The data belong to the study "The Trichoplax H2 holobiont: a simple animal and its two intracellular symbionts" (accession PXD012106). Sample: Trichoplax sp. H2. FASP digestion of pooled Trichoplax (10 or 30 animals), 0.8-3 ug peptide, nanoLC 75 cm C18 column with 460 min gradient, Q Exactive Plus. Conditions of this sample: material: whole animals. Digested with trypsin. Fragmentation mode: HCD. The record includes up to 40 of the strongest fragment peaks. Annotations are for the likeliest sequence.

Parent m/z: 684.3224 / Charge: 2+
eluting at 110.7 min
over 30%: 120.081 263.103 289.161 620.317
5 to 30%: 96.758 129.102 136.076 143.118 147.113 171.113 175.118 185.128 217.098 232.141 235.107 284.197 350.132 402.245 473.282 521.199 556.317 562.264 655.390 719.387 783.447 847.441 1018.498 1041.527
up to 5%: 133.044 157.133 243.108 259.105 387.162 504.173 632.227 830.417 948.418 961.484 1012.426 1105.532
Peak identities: 175.118 [y1 +R] | 232.141 [y2 +G] | 289.161 [y3 +G] | 402.245 [y4 +I] | 473.282 [y5 +A] | 620.317 [y6 +M[Oxidation]] | 719.387 [y7 +V] | 847.441 [y8 +Q] | 961.484 [y9 +N] | 1018.498 [y10 +G] | 1105.532 [y11 +S] | 263.103 [b2 +FD] | 350.132 [b3 +S] | 521.199 [b5 +GN] | 556.317 [y6-CH4SO] | 655.390 [y7-CH4SO] | 783.447 [y8-CH4SO] | 830.417 [y8-NH3] | 504.173 [b5-NH3] | 632.227 [b6-NH3] | 235.107 [a2] | 143.118 [internal-IG-CO] | 157.133 [internal-AI-CO] | 171.113 [internal-IG] | 185.128 [internal-AI] | 243.108 [internal-NQ] | 259.105 [internal-SGN] | 387.162 [internal-SGNQ] | 120.081 [imm. F]
Top candidate: FDSGNQVM[Oxidation]AIGGR
Confidence: 99%
PTMs: oxidation on M8
Formula: C56H90N18O20S
Monoisotopic mass: 1366.6299 Da
Precursor mass error: +0.2 ppm
Matched intensity: 83%
Backbone bonds with an ion: 11 of 12
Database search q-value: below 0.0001
Protein: 40S ribosomal protein S4 (TRIADDRAFT_37748, B3RYD1)
Residues: 175-187
Stretches of unproven order: F1-D2